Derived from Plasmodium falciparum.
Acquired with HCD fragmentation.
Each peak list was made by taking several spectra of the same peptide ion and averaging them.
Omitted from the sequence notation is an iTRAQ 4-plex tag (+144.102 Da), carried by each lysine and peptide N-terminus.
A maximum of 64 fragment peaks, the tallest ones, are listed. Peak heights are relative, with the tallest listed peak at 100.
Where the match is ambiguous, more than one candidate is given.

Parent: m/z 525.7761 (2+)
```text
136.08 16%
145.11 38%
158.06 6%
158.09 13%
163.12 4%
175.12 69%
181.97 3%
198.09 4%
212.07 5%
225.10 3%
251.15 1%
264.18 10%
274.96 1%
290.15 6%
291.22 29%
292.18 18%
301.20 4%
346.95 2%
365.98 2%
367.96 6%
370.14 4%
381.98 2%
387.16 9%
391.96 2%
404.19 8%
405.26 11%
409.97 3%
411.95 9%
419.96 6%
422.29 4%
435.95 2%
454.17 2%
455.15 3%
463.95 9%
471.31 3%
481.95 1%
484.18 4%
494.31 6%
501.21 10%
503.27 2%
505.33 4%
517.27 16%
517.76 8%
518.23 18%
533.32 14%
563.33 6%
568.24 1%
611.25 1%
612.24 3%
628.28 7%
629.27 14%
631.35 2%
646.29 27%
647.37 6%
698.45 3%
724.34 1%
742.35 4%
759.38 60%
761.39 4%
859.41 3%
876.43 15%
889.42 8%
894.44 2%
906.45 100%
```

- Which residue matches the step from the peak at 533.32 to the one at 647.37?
  Gap of 114.05 observed, consistent with residue mass 114.04 for asparagine (N).

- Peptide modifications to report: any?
  No, none to report.

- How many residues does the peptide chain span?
  It has 7 residues.

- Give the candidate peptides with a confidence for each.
  FLQNNDR
P(correct): 0.99

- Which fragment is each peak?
  175.12: y1; 290.15: y2; 404.19: y3; 518.23: y4; 646.29: y5; 759.38: y6; 292.18: b1; 405.26: b2; 533.32: b3; 647.37: b4; 876.43: b6; 158.09: y1-NH3; 387.16: y3-NH3; 501.21: y4-NH3; 628.28: y5-H2O; 629.27: y5-NH3; 742.35: y6-NH3; 859.41: b6-NH3; 264.18: a1; 505.33: a3; 517.27: precursor-NH3++; 145.11: intact tag; 517.76: precursor-NH3++ isotope

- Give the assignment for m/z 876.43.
  m/z 876.43 is labelled b6, which refers to the first 6 residues (FLQNND), charge 1+.

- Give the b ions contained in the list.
  b1, b2, b3, b4 and b6.

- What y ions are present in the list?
  y1, y2, y3, y4, y5 and y6.